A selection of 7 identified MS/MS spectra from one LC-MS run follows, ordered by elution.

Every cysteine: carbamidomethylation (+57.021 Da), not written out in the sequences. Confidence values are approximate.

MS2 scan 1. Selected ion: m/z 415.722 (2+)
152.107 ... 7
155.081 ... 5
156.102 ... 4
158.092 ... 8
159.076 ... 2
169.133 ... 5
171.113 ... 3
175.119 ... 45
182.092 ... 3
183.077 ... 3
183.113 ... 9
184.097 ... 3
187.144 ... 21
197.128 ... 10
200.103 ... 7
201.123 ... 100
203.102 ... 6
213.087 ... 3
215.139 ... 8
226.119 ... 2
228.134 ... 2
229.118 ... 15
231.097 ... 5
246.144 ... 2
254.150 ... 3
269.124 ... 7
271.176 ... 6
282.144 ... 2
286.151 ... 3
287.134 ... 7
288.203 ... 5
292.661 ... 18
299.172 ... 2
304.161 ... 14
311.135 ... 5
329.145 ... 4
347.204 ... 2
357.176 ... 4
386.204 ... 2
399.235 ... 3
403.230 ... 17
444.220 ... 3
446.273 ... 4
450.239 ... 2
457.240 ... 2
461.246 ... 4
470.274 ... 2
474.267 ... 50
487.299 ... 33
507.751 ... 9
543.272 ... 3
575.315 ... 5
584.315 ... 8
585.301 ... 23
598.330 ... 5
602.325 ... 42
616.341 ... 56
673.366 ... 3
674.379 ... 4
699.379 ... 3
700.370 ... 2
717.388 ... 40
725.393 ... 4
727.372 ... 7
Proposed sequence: DLQAVER [99%]
Matched intensity: 53%
Protein: Phenylalanine--tRNA ligase beta subunit (pheT, Q5LMS3)
Position in protein: 705-711
Precursor neutral mass: 829.429 Da
Peak annotations:
152.107 ... 7 [unknown]
155.081 ... 5 [unknown]
156.102 ... 4 [unknown]
158.092 ... 8 [y1-17]
159.076 ... 2 [unknown]
169.133 ... 5 [unknown]
171.113 ... 3 [AV internal]
175.119 ... 45 [y1]
182.092 ... 3 [unknown]
183.077 ... 3 [unknown]
183.113 ... 9 [unknown]
184.097 ... 3 [unknown]
187.144 ... 21 [unknown]
197.128 ... 10 [unknown]
200.103 ... 7 [QA internal]
201.123 ... 100 [a2]
203.102 ... 6 [unknown]
213.087 ... 3 [unknown]
215.139 ... 8 [unknown]
226.119 ... 2 [unknown]
228.134 ... 2 [unknown]
229.118 ... 15 [b2]
231.097 ... 5 [unknown]
246.144 ... 2 [unknown]
254.150 ... 3 [unknown]
269.124 ... 7 [unknown]
271.176 ... 6 [unknown]
282.144 ... 2 [unknown]
286.151 ... 3 [y2-18]
287.134 ... 7 [y2-17]
288.203 ... 5 [unknown]
292.661 ... 18 [y5-18^2+]
299.172 ... 2 [QAV internal]
304.161 ... 14 [y2]
311.135 ... 5 [unknown]
329.145 ... 4 [unknown]
347.204 ... 2 [unknown]
357.176 ... 4 [b3]
386.204 ... 2 [y3-17]
399.235 ... 3 [unknown]
403.230 ... 17 [y3]
444.220 ... 3 [unknown]
446.273 ... 4 [unknown]
450.239 ... 2 [unknown]
457.240 ... 2 [y4-17]
461.246 ... 4 [unknown]
470.274 ... 2 [unknown]
474.267 ... 50 [y4]
487.299 ... 33 [unknown]
507.751 ... 9 [unknown]
543.272 ... 3 [unknown]
575.315 ... 5 [unknown]
584.315 ... 8 [y5-18]
585.301 ... 23 [y5-17]
598.330 ... 5 [unknown]
602.325 ... 42 [y5]
616.341 ... 56 [unknown]
673.366 ... 3 [unknown]
674.379 ... 4 [unknown]
699.379 ... 3 [unknown]
700.370 ... 2 [unknown]
717.388 ... 40 [unknown]
725.393 ... 4 [unknown]
727.372 ... 7 [unknown]

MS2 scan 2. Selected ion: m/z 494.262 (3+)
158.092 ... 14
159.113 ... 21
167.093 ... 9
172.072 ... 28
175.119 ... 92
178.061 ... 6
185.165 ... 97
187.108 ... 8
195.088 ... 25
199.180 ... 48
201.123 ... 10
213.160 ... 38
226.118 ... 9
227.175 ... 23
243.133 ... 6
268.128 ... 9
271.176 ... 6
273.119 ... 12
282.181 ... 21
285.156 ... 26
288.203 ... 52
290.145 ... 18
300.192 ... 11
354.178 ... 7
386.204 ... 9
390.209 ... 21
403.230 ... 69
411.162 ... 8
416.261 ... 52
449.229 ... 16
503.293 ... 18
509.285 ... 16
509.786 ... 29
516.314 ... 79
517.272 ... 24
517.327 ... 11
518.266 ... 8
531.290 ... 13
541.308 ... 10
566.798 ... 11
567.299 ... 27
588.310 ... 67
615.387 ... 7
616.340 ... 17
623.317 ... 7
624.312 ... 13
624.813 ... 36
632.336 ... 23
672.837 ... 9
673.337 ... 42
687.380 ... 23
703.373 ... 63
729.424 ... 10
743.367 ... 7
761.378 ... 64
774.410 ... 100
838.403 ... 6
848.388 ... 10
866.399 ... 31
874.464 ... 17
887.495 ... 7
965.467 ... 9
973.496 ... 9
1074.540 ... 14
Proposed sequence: VIGHTDEGGVILDR [99%]
Matched intensity: 33%
Protein: Alanine--tRNA ligase (SPO1923, Q5LS47)
Position in protein: 20-33
Precursor neutral mass: 1479.764 Da
Peak annotations:
158.092 ... 14 [y1-17]
159.113 ... 21 [unknown]
167.093 ... 9 [unknown]
172.072 ... 28 [unknown]
175.119 ... 92 [y1]
178.061 ... 6 [unknown]
185.165 ... 97 [a2]
187.108 ... 8 [unknown]
195.088 ... 25 [unknown]
199.180 ... 48 [unknown]
201.123 ... 10 [unknown]
213.160 ... 38 [b2]
226.118 ... 9 [unknown]
227.175 ... 23 [unknown]
243.133 ... 6 [unknown]
268.128 ... 9 [unknown]
271.176 ... 6 [unknown]
273.119 ... 12 [y2-17]
282.181 ... 21 [unknown]
285.156 ... 26 [unknown]
288.203 ... 52 [unknown]
290.145 ... 18 [y2]
300.192 ... 11 [unknown]
354.178 ... 7 [unknown]
386.204 ... 9 [y3-17]
390.209 ... 21 [unknown]
403.230 ... 69 [y3]
411.162 ... 8 [GHTD internal]
416.261 ... 52 [unknown]
449.229 ... 16 [unknown]
503.293 ... 18 [unknown]
509.285 ... 16 [unknown]
509.786 ... 29 [unknown]
516.314 ... 79 [y4]
517.272 ... 24 [unknown]
517.327 ... 11 [unknown]
518.266 ... 8 [unknown]
531.290 ... 13 [unknown]
541.308 ... 10 [unknown]
566.798 ... 11 [unknown]
567.299 ... 27 [unknown]
588.310 ... 67 [unknown]
615.387 ... 7 [y5]
616.340 ... 17 [unknown]
623.317 ... 7 [b6]
624.312 ... 13 [unknown]
624.813 ... 36 [unknown]
632.336 ... 23 [unknown]
672.837 ... 9 [unknown]
673.337 ... 42 [unknown]
687.380 ... 23 [unknown]
703.373 ... 63 [unknown]
729.424 ... 10 [y7]
743.367 ... 7 [unknown]
761.378 ... 64 [unknown]
774.410 ... 100 [unknown]
838.403 ... 6 [a9]
848.388 ... 10 [b9-18]
866.399 ... 31 [b9]
874.464 ... 17 [unknown]
887.495 ... 7 [unknown]
965.467 ... 9 [b10]
973.496 ... 9 [y9]
1074.540 ... 14 [y10]

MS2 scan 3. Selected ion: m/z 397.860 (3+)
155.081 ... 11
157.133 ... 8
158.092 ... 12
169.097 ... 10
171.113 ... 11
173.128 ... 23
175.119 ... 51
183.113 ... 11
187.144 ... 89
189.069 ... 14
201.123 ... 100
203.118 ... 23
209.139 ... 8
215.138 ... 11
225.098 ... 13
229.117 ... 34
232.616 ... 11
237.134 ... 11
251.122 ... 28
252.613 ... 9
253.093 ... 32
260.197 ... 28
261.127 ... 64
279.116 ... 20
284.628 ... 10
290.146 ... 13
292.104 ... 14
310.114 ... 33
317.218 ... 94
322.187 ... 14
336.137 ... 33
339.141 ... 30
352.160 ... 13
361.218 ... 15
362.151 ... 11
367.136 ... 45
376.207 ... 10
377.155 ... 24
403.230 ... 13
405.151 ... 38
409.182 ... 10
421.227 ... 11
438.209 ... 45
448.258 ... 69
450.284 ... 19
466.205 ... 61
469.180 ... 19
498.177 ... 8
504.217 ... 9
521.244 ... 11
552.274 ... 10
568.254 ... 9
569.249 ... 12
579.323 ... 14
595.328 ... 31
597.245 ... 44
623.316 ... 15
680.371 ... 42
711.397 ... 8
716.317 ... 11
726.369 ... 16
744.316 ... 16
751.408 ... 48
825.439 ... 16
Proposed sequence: GGDHVMFMGIK [99%]
Matched intensity: 38%
Protein: Copper-binding protein (SPO0976, Q5LUS7)
Position in protein: 105-115
Precursor neutral mass: 1190.558 Da
Peak annotations:
155.081 ... 11 [unknown]
157.133 ... 8 [unknown]
158.092 ... 12 [unknown]
169.097 ... 10 [unknown]
171.113 ... 11 [unknown]
173.128 ... 23 [unknown]
175.119 ... 51 [unknown]
183.113 ... 11 [unknown]
187.144 ... 89 [unknown]
189.069 ... 14 [unknown]
201.123 ... 100 [unknown]
203.118 ... 23 [unknown]
209.139 ... 8 [unknown]
215.138 ... 11 [unknown]
225.098 ... 13 [unknown]
229.117 ... 34 [unknown]
232.616 ... 11 [unknown]
237.134 ... 11 [unknown]
251.122 ... 28 [unknown]
252.613 ... 9 [unknown]
253.093 ... 32 [unknown]
260.197 ... 28 [y2]
261.127 ... 64 [unknown]
279.116 ... 20 [unknown]
284.628 ... 10 [unknown]
290.146 ... 13 [unknown]
292.104 ... 14 [unknown]
310.114 ... 33 [GDH internal]
317.218 ... 94 [y3]
322.187 ... 14 [unknown]
336.137 ... 33 [FMG internal]
339.141 ... 30 [a4]
352.160 ... 13 [DHV internal]
361.218 ... 15 [unknown]
362.151 ... 11 [unknown]
367.136 ... 45 [b4]
376.207 ... 10 [unknown]
377.155 ... 24 [unknown]
403.230 ... 13 [unknown]
405.151 ... 38 [unknown]
409.182 ... 10 [GDHV internal]
421.227 ... 11 [unknown]
438.209 ... 45 [a5]
448.258 ... 69 [y4]
450.284 ... 19 [unknown]
466.205 ... 61 [b5]
469.180 ... 19 [unknown]
498.177 ... 8 [unknown]
504.217 ... 9 [unknown]
521.244 ... 11 [unknown]
552.274 ... 10 [unknown]
568.254 ... 9 [unknown]
569.249 ... 12 [a6]
579.323 ... 14 [unknown]
595.328 ... 31 [y5]
597.245 ... 44 [b6]
623.316 ... 15 [unknown]
680.371 ... 42 [unknown]
711.397 ... 8 [unknown]
716.317 ... 11 [a7]
726.369 ... 16 [y6]
744.316 ... 16 [b7]
751.408 ... 48 [unknown]
825.439 ... 16 [y7]

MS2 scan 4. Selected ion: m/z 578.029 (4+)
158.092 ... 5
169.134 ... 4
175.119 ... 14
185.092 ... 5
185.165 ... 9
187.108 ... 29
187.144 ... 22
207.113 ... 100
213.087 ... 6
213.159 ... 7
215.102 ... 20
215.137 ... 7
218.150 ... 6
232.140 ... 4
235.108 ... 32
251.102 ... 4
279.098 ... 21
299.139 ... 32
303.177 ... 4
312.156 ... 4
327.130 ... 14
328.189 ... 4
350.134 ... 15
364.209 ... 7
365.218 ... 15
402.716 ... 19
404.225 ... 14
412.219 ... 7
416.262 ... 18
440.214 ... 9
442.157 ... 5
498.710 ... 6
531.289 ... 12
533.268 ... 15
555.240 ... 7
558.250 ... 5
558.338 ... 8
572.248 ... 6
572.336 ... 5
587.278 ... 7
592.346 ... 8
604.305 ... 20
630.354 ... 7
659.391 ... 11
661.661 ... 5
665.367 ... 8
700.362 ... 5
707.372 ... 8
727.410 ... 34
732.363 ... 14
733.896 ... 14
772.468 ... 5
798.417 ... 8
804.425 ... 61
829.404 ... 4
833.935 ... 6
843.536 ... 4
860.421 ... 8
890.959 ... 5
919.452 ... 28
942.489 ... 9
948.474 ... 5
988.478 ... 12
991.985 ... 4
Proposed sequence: YYSDNAEHADRFIPVDAVAR [99%]
Matched intensity: 25%
Protein: Uncharacterized protein (SPO0915, Q5LUY7)
Position in protein: 70-89
Precursor neutral mass: 2308.087 Da
Peak annotations:
158.092 ... 5 [y1-17]
169.134 ... 4 [unknown]
175.119 ... 14 [y1]
185.092 ... 5 [unknown]
185.165 ... 9 [unknown]
187.108 ... 29 [unknown]
187.144 ... 22 [unknown]
207.113 ... 100 [unknown]
213.087 ... 6 [unknown]
213.159 ... 7 [unknown]
215.102 ... 20 [unknown]
215.137 ... 7 [unknown]
218.150 ... 6 [unknown]
232.140 ... 4 [unknown]
235.108 ... 32 [unknown]
251.102 ... 4 [unknown]
279.098 ... 21 [unknown]
299.139 ... 32 [a2]
303.177 ... 4 [unknown]
312.156 ... 4 [PVD internal]
327.130 ... 14 [b2]
328.189 ... 4 [unknown]
350.134 ... 15 [unknown]
364.209 ... 7 [y7^2+]
365.218 ... 15 [unknown]
402.716 ... 19 [unknown]
404.225 ... 14 [unknown]
412.219 ... 7 [unknown]
416.262 ... 18 [y4]
440.214 ... 9 [unknown]
442.157 ... 5 [unknown]
498.710 ... 6 [unknown]
531.289 ... 12 [y5]
533.268 ... 15 [unknown]
555.240 ... 7 [unknown]
558.250 ... 5 [unknown]
558.338 ... 8 [unknown]
572.248 ... 6 [unknown]
572.336 ... 5 [y10^2+]
587.278 ... 7 [unknown]
592.346 ... 8 [unknown]
604.305 ... 20 [unknown]
630.354 ... 7 [y6]
659.391 ... 11 [unknown]
661.661 ... 5 [y18^3+]
665.367 ... 8 [y12^2+]
700.362 ... 5 [unknown]
707.372 ... 8 [unknown]
727.410 ... 34 [y7]
732.363 ... 14 [unknown]
733.896 ... 14 [y13^2+]
772.468 ... 5 [unknown]
798.417 ... 8 [y14^2+]
804.425 ... 61 [unknown]
829.404 ... 4 [unknown]
833.935 ... 6 [y15^2+]
843.536 ... 4 [unknown]
860.421 ... 8 [unknown]
890.959 ... 5 [y16^2+]
919.452 ... 28 [unknown]
942.489 ... 9 [unknown]
948.474 ... 5 [y17^2+]
988.478 ... 12 [unknown]
991.985 ... 4 [y18^2+]

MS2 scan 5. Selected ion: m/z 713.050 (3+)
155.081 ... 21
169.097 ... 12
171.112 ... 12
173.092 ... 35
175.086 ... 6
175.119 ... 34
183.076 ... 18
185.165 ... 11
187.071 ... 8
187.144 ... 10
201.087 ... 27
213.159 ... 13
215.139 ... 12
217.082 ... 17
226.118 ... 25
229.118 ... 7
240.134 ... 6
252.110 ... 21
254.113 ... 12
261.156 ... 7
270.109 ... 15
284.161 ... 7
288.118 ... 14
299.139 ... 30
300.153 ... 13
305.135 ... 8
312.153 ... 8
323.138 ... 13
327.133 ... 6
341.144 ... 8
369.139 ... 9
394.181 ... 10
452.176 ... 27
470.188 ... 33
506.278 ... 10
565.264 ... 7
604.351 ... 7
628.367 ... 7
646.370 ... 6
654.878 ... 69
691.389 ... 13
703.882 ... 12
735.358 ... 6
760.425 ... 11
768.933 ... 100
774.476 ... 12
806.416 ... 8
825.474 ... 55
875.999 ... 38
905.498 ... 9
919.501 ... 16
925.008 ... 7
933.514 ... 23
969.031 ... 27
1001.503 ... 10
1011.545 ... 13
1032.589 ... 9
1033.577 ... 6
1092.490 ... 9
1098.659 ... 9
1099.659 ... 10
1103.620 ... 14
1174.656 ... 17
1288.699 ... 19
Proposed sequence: EAADTLIDTTALNVHQLRR [90%]
Matched intensity: 57%
Protein: Nucleotide-binding protein SPO0713 (SPO0713, Q5LVI8)
Position in protein: 123-141
Precursor neutral mass: 2136.128 Da
Peak annotations:
155.081 ... 21 [unknown]
169.097 ... 12 [unknown]
171.112 ... 12 [unknown]
173.092 ... 35 [a2]
175.086 ... 6 [unknown]
175.119 ... 34 [y1]
183.076 ... 18 [b2-18]
185.165 ... 11 [unknown]
187.071 ... 8 [AD internal]
187.144 ... 10 [TL-28 internal]
201.087 ... 27 [b2]
213.159 ... 13 [unknown]
215.139 ... 12 [TL internal]
217.082 ... 17 [DT internal]
226.118 ... 25 [unknown]
229.118 ... 7 [ID internal]
240.134 ... 6 [unknown]
252.110 ... 21 [unknown]
254.113 ... 12 [b3-18]
261.156 ... 7 [unknown]
270.109 ... 15 [ADT-18 internal]
284.161 ... 7 [unknown]
288.118 ... 14 [ADT internal]
299.139 ... 30 [unknown]
300.153 ... 13 [unknown]
305.135 ... 8 [unknown]
312.153 ... 8 [unknown]
323.138 ... 13 [unknown]
327.133 ... 6 [unknown]
341.144 ... 8 [unknown]
369.139 ... 9 [b4-18]
394.181 ... 10 [unknown]
452.176 ... 27 [unknown]
470.188 ... 33 [b5-18]
506.278 ... 10 [unknown]
565.264 ... 7 [unknown]
604.351 ... 7 [y10^2+]
628.367 ... 7 [unknown]
646.370 ... 6 [y11-17^2+]
654.878 ... 69 [y11^2+]
691.389 ... 13 [unknown]
703.882 ... 12 [y12-17^2+]
735.358 ... 6 [unknown]
760.425 ... 11 [y13-17^2+]
768.933 ... 100 [y13^2+]
774.476 ... 12 [unknown]
806.416 ... 8 [unknown]
825.474 ... 55 [y14^2+]
875.999 ... 38 [y15^2+]
905.498 ... 9 [y7-17]
919.501 ... 16 [unknown]
925.008 ... 7 [y16-17^2+]
933.514 ... 23 [y16^2+]
969.031 ... 27 [y17^2+]
1001.503 ... 10 [unknown]
1011.545 ... 13 [unknown]
1032.589 ... 9 [unknown]
1033.577 ... 6 [unknown]
1092.490 ... 9 [unknown]
1098.659 ... 9 [unknown]
1099.659 ... 10 [unknown]
1103.620 ... 14 [unknown]
1174.656 ... 17 [unknown]
1288.699 ... 19 [unknown]

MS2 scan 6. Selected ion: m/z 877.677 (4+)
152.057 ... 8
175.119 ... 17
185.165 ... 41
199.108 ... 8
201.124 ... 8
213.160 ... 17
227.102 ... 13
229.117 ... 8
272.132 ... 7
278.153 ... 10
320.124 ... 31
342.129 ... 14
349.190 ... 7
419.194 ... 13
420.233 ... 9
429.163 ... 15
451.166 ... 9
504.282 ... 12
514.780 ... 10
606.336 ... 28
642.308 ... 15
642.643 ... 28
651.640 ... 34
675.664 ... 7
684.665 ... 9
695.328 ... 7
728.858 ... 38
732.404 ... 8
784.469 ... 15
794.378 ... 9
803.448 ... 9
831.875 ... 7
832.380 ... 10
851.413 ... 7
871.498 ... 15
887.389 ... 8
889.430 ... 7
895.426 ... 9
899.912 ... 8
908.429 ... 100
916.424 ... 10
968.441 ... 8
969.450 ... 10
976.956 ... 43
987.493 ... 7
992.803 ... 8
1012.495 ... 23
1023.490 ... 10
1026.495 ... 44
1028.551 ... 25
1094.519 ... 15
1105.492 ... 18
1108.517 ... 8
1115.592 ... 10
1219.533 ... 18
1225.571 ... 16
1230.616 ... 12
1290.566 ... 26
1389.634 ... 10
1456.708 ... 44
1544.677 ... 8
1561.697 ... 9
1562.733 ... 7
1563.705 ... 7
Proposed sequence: RDFEVIEGGPDRDITDHVPEDSPQAQALAAMK [90%]
Matched intensity: 56%
Protein: Transporter, Tim44 family (SPO3886, Q5LLN6)
Position in protein: 47-78
Precursor neutral mass: 3506.679 Da
Peak annotations:
152.057 ... 8 [unknown]
175.119 ... 17 [unknown]
185.165 ... 41 [VI-28 internal]
199.108 ... 8 [PE-28 internal]
201.124 ... 8 [EV-28 internal]
213.160 ... 17 [VI internal]
227.102 ... 13 [PE internal]
229.117 ... 8 [EV internal]
272.132 ... 7 [b2]
278.153 ... 10 [y2]
320.124 ... 31 [unknown]
342.129 ... 14 [PED internal]
349.190 ... 7 [y3]
419.194 ... 13 [unknown]
420.233 ... 9 [y4]
429.163 ... 15 [PEDS internal]
451.166 ... 9 [unknown]
504.282 ... 12 [unknown]
514.780 ... 10 [y10^2+]
606.336 ... 28 [unknown]
642.308 ... 15 [unknown]
642.643 ... 28 [unknown]
651.640 ... 34 [b17^3+]
675.664 ... 7 [unknown]
684.665 ... 9 [b18^3+]
695.328 ... 7 [unknown]
728.858 ... 38 [y14^2+]
732.404 ... 8 [y7]
784.469 ... 15 [unknown]
794.378 ... 9 [unknown]
803.448 ... 9 [y8]
831.875 ... 7 [unknown]
832.380 ... 10 [unknown]
851.413 ... 7 [unknown]
871.498 ... 15 [unknown]
887.389 ... 8 [unknown]
889.430 ... 7 [b7]
895.426 ... 9 [y17-18^2+]
899.912 ... 8 [b16-17^2+]
908.429 ... 100 [b16^2+]
916.424 ... 10 [unknown]
968.441 ... 8 [b17-17^2+]
969.450 ... 10 [unknown]
976.956 ... 43 [b17^2+]
987.493 ... 7 [y28^3+]
992.803 ... 8 [unknown]
1012.495 ... 23 [unknown]
1023.490 ... 10 [unknown]
1026.495 ... 44 [b18^2+]
1028.551 ... 25 [y10]
1094.519 ... 15 [unknown]
1105.492 ... 18 [unknown]
1108.517 ... 8 [unknown]
1115.592 ... 10 [y11]
1219.533 ... 18 [unknown]
1225.571 ... 16 [unknown]
1230.616 ... 12 [y12]
1290.566 ... 26 [unknown]
1389.634 ... 10 [unknown]
1456.708 ... 44 [y14]
1544.677 ... 8 [unknown]
1561.697 ... 9 [unknown]
1562.733 ... 7 [unknown]
1563.705 ... 7 [unknown]

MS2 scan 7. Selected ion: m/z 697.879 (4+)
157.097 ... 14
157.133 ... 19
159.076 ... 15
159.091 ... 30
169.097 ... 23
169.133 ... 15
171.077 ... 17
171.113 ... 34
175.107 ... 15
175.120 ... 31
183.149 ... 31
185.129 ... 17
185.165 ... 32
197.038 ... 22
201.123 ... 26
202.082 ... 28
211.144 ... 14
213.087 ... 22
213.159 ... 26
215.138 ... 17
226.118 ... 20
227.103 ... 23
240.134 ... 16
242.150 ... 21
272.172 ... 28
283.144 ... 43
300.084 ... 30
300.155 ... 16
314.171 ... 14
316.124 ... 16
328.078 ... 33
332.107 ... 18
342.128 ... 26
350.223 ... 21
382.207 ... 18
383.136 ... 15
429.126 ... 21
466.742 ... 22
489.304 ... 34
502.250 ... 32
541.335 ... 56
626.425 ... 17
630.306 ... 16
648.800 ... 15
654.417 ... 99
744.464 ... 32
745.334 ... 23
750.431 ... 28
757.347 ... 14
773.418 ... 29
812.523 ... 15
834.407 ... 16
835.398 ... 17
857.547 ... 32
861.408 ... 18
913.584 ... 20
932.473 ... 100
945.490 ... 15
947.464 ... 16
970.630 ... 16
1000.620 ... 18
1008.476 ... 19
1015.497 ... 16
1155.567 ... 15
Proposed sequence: KVEAIIPEDCIFASNTSTLPITGLAK [90%]
Matched intensity: 26%
Protein: Fatty oxidation complex, alpha subunit (fabJ-1, Q5LPC8)
Position in protein: 426-451
Precursor neutral mass: 2787.487 Da
Peak annotations:
157.097 ... 14 [unknown]
157.133 ... 19 [unknown]
159.076 ... 15 [unknown]
159.091 ... 30 [unknown]
169.097 ... 23 [unknown]
169.133 ... 15 [unknown]
171.077 ... 17 [unknown]
171.113 ... 34 [unknown]
175.107 ... 15 [unknown]
175.120 ... 31 [unknown]
183.149 ... 31 [unknown]
185.129 ... 17 [unknown]
185.165 ... 32 [unknown]
197.038 ... 22 [unknown]
201.123 ... 26 [y2-17]
202.082 ... 28 [unknown]
211.144 ... 14 [b2-17]
213.087 ... 22 [unknown]
213.159 ... 26 [unknown]
215.138 ... 17 [unknown]
226.118 ... 20 [unknown]
227.103 ... 23 [unknown]
240.134 ... 16 [unknown]
242.150 ... 21 [GLA internal]
272.172 ... 28 [unknown]
283.144 ... 43 [unknown]
300.084 ... 30 [unknown]
300.155 ... 16 [VEA internal]
314.171 ... 14 [EAI internal]
316.124 ... 16 [unknown]
328.078 ... 33 [unknown]
332.107 ... 18 [unknown]
342.128 ... 26 [PED internal]
350.223 ... 21 [y7^2+]
382.207 ... 18 [unknown]
383.136 ... 15 [unknown]
429.126 ... 21 [unknown]
466.742 ... 22 [unknown]
489.304 ... 34 [y5]
502.250 ... 32 [unknown]
541.335 ... 56 [b5]
626.425 ... 17 [a6]
630.306 ... 16 [unknown]
648.800 ... 15 [unknown]
654.417 ... 99 [b6]
744.464 ... 32 [unknown]
745.334 ... 23 [unknown]
750.431 ... 28 [unknown]
757.347 ... 14 [unknown]
773.418 ... 29 [unknown]
812.523 ... 15 [y8]
834.407 ... 16 [unknown]
835.398 ... 17 [unknown]
857.547 ... 32 [unknown]
861.408 ... 18 [unknown]
913.584 ... 20 [y9]
932.473 ... 100 [unknown]
945.490 ... 15 [unknown]
947.464 ... 16 [unknown]
970.630 ... 16 [unknown]
1000.620 ... 18 [y10]
1008.476 ... 19 [unknown]
1015.497 ... 16 [unknown]
1155.567 ... 15 [b10]

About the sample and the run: Species listed for the study: Alteromonas macleodii and Ruegeria pomeroyi DSS-3. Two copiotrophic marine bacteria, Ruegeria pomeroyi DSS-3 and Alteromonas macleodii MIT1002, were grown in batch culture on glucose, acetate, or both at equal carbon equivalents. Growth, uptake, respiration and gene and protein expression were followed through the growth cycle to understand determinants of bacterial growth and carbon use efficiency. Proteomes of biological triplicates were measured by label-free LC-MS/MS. The sample: strain: DSS-3; material: cells; medium: glucose + acetate. The protease here was trypsin. Recorded on Orbitrap Fusion.